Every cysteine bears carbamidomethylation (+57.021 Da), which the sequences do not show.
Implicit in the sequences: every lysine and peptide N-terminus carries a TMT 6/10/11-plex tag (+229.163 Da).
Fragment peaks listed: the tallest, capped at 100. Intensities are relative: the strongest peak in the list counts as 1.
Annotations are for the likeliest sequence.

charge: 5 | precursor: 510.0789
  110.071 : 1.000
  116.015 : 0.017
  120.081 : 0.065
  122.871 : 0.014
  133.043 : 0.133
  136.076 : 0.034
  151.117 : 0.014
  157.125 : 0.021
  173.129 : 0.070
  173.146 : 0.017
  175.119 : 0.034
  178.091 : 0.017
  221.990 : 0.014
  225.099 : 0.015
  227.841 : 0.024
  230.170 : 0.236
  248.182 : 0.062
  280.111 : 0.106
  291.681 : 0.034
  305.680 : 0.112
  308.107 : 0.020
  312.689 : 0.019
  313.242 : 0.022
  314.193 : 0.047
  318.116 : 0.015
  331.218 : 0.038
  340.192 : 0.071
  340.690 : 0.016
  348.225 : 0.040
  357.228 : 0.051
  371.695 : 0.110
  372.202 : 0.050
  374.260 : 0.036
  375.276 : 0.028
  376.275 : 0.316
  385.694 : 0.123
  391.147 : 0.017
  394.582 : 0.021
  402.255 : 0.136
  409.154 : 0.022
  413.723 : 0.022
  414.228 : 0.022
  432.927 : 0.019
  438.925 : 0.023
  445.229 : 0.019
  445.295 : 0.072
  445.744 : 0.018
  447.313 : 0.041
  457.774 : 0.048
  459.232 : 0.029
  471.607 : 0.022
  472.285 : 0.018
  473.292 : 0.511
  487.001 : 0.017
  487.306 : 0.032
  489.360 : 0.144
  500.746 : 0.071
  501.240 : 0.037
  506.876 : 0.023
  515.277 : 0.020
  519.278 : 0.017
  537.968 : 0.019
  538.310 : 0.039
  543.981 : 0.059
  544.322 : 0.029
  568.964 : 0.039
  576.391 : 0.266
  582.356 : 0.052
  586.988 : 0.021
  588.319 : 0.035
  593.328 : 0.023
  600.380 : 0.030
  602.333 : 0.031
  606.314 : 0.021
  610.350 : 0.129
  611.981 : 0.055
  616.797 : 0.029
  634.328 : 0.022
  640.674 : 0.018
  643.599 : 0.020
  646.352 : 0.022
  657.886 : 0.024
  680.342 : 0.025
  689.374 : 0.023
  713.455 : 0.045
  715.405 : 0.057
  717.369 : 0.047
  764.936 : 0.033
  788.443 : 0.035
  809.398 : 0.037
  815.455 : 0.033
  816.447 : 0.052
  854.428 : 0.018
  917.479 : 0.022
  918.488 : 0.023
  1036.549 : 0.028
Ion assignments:
y1 376.275
y2 489.360
y3 576.391
y4 713.455
y4^2 357.228
y6^2 600.380
y7^2 657.886
y7^3 438.925
y8^2 715.405
y9^2 764.936
y10^2 815.455
y10^3 543.981
y12^3 646.352
b1 331.218
b2 402.255
b3 473.292
b4 610.350
b4^2 305.680
b5^2 385.694
b6^2 459.232
b9^2 616.797
b11^3 568.964
b12^3 611.981
y4-H2O^2 348.225
b7-H2O^2 500.746
a2 374.260
a3 445.295
a4 582.356
internal HS 225.099
internal CF-CO 280.111
internal CF 308.107
internal CFT 409.154
internal KE 487.306
internal DDK 588.319
internal DKE 602.333
imm. H 110.071
imm. F 120.081
imm. C(cam) 133.043
tag ion 230.170
First choice: TAAHCFTVDDKEHSIK [firm]
PTMs: only the fixed ones
Error: +0.5 ppm
Bonds covered: 15 of 15
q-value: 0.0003
Protein match: Complement factor B (CFB, P00751)
Protein's organism: Homo sapiens
Specificity: one end was not made by the enzyme
Order not shown by the fragments: none

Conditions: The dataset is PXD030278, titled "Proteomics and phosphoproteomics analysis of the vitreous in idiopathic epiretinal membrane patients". The sample derives from Homo sapiens. The enzyme used for digestion was trypsin. Instrument and fragmentation method: Orbitrap Exploris 480, HCD.